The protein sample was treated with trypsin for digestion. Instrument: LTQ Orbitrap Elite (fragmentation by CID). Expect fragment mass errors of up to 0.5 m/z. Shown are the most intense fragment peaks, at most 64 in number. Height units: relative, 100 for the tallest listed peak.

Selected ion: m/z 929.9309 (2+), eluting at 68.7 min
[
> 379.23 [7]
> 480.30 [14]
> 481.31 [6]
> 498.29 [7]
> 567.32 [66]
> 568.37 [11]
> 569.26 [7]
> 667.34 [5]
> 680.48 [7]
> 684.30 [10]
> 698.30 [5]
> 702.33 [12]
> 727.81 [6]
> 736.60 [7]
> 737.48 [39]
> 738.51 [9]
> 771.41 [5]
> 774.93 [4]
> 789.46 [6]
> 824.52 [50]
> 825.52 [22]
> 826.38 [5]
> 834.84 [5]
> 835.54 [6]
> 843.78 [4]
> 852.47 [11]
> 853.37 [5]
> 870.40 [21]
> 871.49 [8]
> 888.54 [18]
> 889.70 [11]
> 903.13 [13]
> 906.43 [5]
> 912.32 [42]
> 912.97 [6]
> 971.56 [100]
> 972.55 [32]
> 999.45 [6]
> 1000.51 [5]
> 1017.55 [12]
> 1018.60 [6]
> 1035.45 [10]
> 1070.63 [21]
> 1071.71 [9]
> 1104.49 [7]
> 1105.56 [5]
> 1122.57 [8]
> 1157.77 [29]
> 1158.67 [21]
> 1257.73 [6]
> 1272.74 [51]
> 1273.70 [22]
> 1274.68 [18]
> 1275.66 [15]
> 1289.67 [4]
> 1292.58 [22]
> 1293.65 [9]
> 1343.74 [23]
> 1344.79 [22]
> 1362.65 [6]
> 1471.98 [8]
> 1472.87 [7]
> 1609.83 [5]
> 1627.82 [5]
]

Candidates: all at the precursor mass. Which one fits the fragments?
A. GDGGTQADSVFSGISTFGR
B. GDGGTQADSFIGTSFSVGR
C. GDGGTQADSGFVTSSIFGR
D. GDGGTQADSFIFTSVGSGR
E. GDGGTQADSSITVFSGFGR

Answer: A
b and y ions matched to peaks: 21 for A, 10 for B, 11 for C, 10 for D and 12 for E.

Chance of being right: 0.99
Identified fragments: 379.23 y(3), 480.30 y(4), 498.29 b(6)-H2O, 567.32 y(5), 568.37 y(5) isotope, 680.48 y(6), 684.30 b(8)-H2O, 702.33 b(8), 736.60 y(14)^2+, 737.48 y(7), 738.51 y(7) isotope, 771.41 b(9)-H2O, 789.46 b(9), 824.52 y(8), 825.52 y(8) isotope, 870.40 b(10)-H2O, 871.49 b(10)-H2O isotope, 888.54 b(10), 889.70 b(10) isotope, 971.56 y(9), 972.55 y(9) isotope, 1017.55 b(11)-H2O, 1035.45 b(11), 1070.63 y(10), 1071.71 y(10) isotope, 1104.49 b(12)-H2O, 1122.57 b(12), 1157.77 y(11), 1158.67 y(11) isotope, 1272.74 y(12), 1273.70 y(12) isotope, 1292.58 b(14), 1293.65 b(14) isotope, 1343.74 y(13), 1344.79 y(13) isotope, 1362.65 b(15)-NH3, 1609.83 b(17)-H2O, 1627.82 b(17)